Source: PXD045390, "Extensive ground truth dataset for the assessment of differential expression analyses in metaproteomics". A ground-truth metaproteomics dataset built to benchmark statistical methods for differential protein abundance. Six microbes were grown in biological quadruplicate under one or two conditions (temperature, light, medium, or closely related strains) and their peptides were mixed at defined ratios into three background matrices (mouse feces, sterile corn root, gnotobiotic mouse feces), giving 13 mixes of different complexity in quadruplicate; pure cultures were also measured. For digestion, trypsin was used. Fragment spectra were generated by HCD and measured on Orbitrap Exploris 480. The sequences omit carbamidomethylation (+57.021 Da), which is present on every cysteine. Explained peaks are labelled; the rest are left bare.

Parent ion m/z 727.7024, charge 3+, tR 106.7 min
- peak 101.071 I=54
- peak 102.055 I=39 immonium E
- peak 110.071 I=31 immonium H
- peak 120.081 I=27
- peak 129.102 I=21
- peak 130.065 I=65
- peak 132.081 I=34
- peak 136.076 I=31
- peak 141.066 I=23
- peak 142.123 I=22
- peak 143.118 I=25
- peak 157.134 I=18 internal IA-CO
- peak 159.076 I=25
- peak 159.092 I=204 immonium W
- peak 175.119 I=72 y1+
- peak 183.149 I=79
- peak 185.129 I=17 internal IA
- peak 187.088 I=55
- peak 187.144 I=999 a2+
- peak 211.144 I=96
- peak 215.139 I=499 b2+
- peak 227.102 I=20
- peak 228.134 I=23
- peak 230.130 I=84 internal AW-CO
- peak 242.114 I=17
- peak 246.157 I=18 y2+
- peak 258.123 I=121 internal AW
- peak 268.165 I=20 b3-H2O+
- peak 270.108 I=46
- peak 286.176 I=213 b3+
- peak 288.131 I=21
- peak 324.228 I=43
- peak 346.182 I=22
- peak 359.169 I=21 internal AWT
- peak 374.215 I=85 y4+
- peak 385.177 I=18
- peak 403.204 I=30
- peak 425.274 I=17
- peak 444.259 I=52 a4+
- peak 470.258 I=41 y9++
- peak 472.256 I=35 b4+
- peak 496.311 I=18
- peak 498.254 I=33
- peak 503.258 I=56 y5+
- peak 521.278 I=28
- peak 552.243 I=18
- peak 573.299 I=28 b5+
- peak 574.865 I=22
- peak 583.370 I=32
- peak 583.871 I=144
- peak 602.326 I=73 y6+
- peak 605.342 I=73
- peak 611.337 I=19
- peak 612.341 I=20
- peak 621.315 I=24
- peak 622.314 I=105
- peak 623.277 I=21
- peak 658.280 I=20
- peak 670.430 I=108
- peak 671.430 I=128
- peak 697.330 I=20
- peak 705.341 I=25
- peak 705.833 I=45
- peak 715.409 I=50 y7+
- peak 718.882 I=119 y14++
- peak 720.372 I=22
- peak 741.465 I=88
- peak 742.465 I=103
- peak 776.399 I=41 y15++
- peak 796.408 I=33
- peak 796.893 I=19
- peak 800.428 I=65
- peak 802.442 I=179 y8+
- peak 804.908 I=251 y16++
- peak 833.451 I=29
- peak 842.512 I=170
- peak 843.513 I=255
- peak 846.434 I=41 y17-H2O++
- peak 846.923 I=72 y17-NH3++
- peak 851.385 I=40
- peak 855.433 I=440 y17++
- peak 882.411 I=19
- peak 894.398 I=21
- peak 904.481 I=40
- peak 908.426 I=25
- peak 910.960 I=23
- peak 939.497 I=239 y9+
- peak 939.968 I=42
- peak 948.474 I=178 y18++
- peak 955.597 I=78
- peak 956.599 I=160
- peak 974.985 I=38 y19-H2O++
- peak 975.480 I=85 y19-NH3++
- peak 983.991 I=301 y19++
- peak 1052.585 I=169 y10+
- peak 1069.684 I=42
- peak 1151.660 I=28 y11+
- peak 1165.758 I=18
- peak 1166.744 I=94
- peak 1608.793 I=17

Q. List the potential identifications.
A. TIAWTGDGNNVLHSLVEGAAR, 99%
Probable second peptide in the scan: ASEPLLTAPLLTAR/2 at m/z 726.92, with b2+ = 159.08, b5+ = 498.25, b6+ = 611.34, y6+ = 670.43, y7+ = 741.47, y8+ = 842.51, y9+ = 955.60